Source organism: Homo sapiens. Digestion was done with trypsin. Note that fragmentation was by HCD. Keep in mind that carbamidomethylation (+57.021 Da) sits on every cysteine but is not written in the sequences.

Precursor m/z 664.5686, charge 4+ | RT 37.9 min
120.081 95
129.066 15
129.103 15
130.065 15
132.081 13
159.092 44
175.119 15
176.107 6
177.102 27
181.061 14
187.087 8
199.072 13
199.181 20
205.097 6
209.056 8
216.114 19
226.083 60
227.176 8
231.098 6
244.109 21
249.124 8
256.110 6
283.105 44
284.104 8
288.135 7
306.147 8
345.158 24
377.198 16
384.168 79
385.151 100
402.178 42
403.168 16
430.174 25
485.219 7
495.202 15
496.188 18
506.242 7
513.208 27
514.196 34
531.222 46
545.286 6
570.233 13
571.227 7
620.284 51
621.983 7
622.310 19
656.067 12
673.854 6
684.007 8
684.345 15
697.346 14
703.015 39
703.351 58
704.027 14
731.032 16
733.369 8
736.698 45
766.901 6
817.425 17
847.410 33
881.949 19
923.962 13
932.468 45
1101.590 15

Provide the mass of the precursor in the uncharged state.
M = (m/z − 1.00728) × 4 = 2654.245 Da.

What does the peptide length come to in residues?
A total of 23 residues.

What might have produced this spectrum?
  ENGFTGWTETSVKENKNINEAMR - 0.99

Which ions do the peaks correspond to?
{"120.08": "immonium F", "159.09": "immonium W", "175.12": "y1+", "177.10": "internal GF-CO", "205.10": "internal GF", "216.11": "internal GW-CO", "226.08": "b2-H2O+", "231.10": "internal TE", "244.11": "internal GW", "249.12": "internal FT", "283.11": "b3-H2O+", "288.14": "internal WT", "306.15": "internal GFT", "345.16": "internal TGW", "377.20": "y3+", "430.17": "b4-H2O+", "506.24": "y4+", "531.22": "b5-H2O+", "545.29": "y9++", "620.28": "y5+", "621.98": "y16+++", "673.85": "y11++", "684.01": "y17+++", "684.35": "y17+++ isotope", "703.02": "y18+++", "703.35": "y18+++ isotope", "733.37": "y6+", "736.70": "y19+++", "766.90": "y13++", "817.43": "y14++", "847.41": "y7+", "881.95": "y15++", "923.96": "y16-NH3++", "932.47": "y16++"}

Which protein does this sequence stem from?
Ras-related protein Rab-7L1 (RAB29, O14966), residues 145 to 167.

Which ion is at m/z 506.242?
m/z 506.242 is due to y4+, that is, the last 4 residues (EAMR), charge 1+.